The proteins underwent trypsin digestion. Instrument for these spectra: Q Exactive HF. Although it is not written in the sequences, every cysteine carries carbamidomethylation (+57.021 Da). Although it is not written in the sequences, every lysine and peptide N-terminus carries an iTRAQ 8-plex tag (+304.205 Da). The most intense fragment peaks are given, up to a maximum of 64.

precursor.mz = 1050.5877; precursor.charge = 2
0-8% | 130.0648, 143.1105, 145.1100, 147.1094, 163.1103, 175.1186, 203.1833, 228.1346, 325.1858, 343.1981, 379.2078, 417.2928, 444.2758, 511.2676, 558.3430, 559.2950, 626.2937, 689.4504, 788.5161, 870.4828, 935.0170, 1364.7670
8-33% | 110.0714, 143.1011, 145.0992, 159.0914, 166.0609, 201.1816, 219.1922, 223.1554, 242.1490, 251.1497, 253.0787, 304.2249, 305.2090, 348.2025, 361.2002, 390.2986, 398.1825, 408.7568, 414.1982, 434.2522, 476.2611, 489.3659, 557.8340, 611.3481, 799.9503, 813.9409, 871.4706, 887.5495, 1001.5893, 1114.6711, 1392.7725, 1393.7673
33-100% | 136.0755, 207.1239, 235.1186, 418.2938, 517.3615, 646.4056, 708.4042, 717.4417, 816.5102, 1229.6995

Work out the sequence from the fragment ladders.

The precursor sits at m/z 1050.5877 with charge 2+, so the neutral mass is 2099.161 Da.

y ladder (C-terminus first), start = water + proton (19.018):
y 611.3481: +592.3303 = a mass that would fit C(+57.02) + K(+304.21)
y 708.4042: +97.0561 = P
y 871.4706: +163.0664 = Y
What is left from the last y ion to MH+: 1228.70 = a stretch that the mass alone does not identify

b ladder as read from the N-terminus, with a proton (1.007) as the base:
b1 418.2938: +417.2865 = L/I with the terminal +304.21
b2 517.3615: +99.0677 = V
b3 646.4056: +129.0441 = E
b4 717.4417: +71.0361 = A
b5 816.5102: +99.0685 = V
b6 887.5495: +71.0393 = A
b7 1001.5893: +114.0398 = N
b8 1114.6711: +113.0818 = L/I
b9 1229.6995: +115.0284 = D
b10 1392.7725: +163.0730 = Y

The steps fix LVEAVANLDYP<592.3303>, where a mass stands for residues that they leave open. Mass does not tell L from I, so L stands for either.

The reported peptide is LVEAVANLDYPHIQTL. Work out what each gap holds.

HIQTL accounts for the 592.3303 gap (calc. 592.333).
The whole peptide comes to 2099.157 Da, against 2099.161 measured.

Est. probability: 99%
Ions assigned: [(418.2938, "b1"), (235.1186, "int(PH)"), (207.1239, "int(PH-CO)"), (717.4417, "b4"), (1229.6995, "b9"), (816.5102, "b5"), (646.4056, "b3"), (517.3615, "b2"), (136.0755, "Y immonium"), (708.4042, "y6"), (813.9409, "b12²⁺"), (887.5495, "b6"), (110.0714, "H immonium"), (305.2090, "intact tag"), (1393.7673, "b10+i"), (1392.7725, "b10"), (348.2025, "int(PHI)"), (1001.5893, "b7"), (476.2611, "int(PHIQ)"), (390.2986, "a1"), (251.1497, "int(HI)"), (611.3481, "y5"), (242.1490, "int(IQ)"), (414.1982, "int(ANLD)"), (871.4706, "y7"), (398.1825, "int(YPH)"), (223.1554, "int(HI-CO)"), (1114.6711, "b8"), (489.3659, "a2"), (1364.7670, "a10"), (343.1981, "y3-H2O"), (379.2078, "int(HIQ)"), (228.1346, "int(NL)"), (511.2676, "int(YPHI)"), (689.4504, "a4"), (788.5161, "a5"), (870.4828, "b13²⁺")]